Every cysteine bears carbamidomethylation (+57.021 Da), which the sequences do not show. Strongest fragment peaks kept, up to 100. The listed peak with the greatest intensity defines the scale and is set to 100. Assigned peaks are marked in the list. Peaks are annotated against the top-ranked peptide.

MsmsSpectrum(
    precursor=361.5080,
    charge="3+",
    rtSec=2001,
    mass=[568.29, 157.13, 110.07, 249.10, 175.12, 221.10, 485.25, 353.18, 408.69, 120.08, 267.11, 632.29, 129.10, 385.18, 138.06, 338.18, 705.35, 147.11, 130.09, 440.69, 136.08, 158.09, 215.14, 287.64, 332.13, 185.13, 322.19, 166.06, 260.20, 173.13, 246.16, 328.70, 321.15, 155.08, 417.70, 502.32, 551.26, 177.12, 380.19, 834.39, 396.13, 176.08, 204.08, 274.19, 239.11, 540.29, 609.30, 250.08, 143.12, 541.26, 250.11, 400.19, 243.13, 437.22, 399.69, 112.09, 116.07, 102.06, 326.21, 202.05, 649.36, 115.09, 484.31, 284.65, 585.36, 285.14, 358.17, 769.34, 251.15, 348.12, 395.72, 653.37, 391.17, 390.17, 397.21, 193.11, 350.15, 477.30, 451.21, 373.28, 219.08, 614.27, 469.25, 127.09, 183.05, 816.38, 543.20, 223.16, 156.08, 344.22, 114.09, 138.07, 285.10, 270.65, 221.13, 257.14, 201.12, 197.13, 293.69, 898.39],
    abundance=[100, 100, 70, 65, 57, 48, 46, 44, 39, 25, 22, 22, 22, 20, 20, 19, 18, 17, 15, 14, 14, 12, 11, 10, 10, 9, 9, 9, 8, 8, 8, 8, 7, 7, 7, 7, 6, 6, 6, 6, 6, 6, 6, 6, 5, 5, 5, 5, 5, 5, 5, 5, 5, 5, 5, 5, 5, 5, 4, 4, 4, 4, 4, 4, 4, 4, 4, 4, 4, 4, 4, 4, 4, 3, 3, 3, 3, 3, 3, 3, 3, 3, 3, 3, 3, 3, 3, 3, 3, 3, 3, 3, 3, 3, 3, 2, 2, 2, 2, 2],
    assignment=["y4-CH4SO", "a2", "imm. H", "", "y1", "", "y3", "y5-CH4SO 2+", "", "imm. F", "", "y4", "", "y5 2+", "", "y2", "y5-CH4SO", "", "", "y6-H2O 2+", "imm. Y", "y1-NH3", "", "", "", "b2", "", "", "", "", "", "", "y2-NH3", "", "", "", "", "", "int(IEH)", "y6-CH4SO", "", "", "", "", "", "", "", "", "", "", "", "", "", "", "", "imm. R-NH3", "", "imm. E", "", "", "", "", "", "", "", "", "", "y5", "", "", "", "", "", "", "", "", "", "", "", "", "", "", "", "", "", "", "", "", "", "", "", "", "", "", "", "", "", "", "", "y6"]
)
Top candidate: AIEHM[+15.9949]FYR [99%]
Chemical formula: C49H71N13O13S; Backbone bonds with an ion: 6 of 7; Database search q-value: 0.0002; Protein match: WASH complex subunit 4 (WASHC4, Q2M389); Residues: 485-492; Species: Homo sapiens; Precursor neutral mass: 1081.502 Da; Order not shown by the fragments: A1-I2

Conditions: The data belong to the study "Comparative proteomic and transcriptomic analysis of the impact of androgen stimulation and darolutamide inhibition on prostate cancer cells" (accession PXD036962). Species of origin: Homo sapiens. Androgen-sensitive VCaP prostate cancer cells were stimulated with the synthetic androgen R1881 and treated with the AR antagonist darolutamide, and profiled by label-free proteomics at two time points. The study compares protein responses with transcript responses to androgen stimulation and AR inhibition. Sample details: strain: VCaP; material: prostate cancer cell line. Protease used: trypsin. Measured on Q Exactive Plus (HCD).